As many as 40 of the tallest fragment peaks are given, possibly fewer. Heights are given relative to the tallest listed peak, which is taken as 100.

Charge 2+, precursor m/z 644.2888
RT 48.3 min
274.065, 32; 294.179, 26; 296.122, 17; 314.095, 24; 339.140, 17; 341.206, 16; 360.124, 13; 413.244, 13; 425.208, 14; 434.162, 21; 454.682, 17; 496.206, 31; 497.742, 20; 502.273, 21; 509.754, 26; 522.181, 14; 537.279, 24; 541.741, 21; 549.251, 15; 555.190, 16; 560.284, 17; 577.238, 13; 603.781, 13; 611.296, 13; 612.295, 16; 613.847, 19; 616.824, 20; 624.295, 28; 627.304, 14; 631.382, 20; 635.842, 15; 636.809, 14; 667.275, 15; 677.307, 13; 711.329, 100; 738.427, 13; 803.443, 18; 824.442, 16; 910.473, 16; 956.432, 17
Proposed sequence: MGQM[+15.9949]LSFQDSK
ID confidence: 0.35
Runners-up: M[+15.9949]GQMLSFQDSK [0.20]
Marked peaks, assuming the first: 541.741 y9-NH3 2+, 549.251 a5, 577.238 b5, 624.295 y5, 711.329 y6

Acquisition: Taxon: Schizosaccharomyces pombe 927. The study identifies translational activators (Cbp7, Cbp8) and partners controlling Cytb and Cox1 synthesis in fission yeast mitochondria. cMyc-tagged Cbp7, Mrh5 and Ppr4 were immunoprecipitated from mitochondrial extracts, with an untagged wild type as control, and co-purifying proteins were identified by LC-MS/MS. Sample details: material: mitochondria; extract: anti-cMyc immunoprecipitate. Enzyme used for proteolysis: trypsin. Acquisition instrument: timsTOF Pro.